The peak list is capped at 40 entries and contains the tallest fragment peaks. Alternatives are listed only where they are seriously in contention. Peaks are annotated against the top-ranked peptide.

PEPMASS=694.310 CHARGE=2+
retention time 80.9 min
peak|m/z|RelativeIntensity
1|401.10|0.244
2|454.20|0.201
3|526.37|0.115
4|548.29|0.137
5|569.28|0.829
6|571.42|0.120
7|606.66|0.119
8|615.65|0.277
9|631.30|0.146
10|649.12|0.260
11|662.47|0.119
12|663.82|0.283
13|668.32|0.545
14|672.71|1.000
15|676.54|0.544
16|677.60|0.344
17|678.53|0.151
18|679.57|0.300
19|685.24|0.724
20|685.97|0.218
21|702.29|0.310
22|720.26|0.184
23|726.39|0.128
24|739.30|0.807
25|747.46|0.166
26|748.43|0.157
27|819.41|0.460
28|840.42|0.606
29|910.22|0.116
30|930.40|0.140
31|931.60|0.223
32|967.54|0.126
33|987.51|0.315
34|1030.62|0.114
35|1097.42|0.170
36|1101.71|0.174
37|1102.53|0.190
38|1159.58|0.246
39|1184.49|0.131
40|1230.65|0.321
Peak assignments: y4 (454.20); y5 (569.28); y6 (668.32); y7 (739.30); y8 (840.42); y9 (987.51); y10 (1102.53); y11 (1159.58); y12 (1230.65); b4 (401.10); b5 (548.29); b6 (649.12); b7 (720.26); b8 (819.41); b10 (1097.42); b11 (1184.49); y11-H2O²⁺ (571.42); b6-H2O (631.30); b7-H2O (702.29); parent-H2O²⁺ (685.24)
Possible sequences: {"(carb)-NAGDFTAVDYSGK": "fairly high, 90%"}
Modifications: carbamylation on the N-terminus; Molecular formula: C59H86N16O23; Theoretical neutral mass: 1386.6052 Da; Explained intensity: 59%; Backbone bonds with an ion: 11 of 12; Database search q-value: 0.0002; Organism: Bacillus subtilis; Observed mass: 1386.605 Da; Order not fixed by the main ion series: G12-K13

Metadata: organism=Bacillus subtilis subsp. subtilis str. 168. It compares small protein enrichment on small-pore solid phase material, alternative proteases to trypsin (Lys-C, Arg-C, chymotrypsin) and a proteogenomic search database, and applies the protocol to cells grown under 14 conditions. Recorded for this sample: strain: 168 trp+; material: cells; extract: Lys-C digest; method: LTQ Orbitrap Elite, CID. Proteins were digested with trypsin. The fragments were produced by CID. Fragment m/z values are accurate only to about 0.5.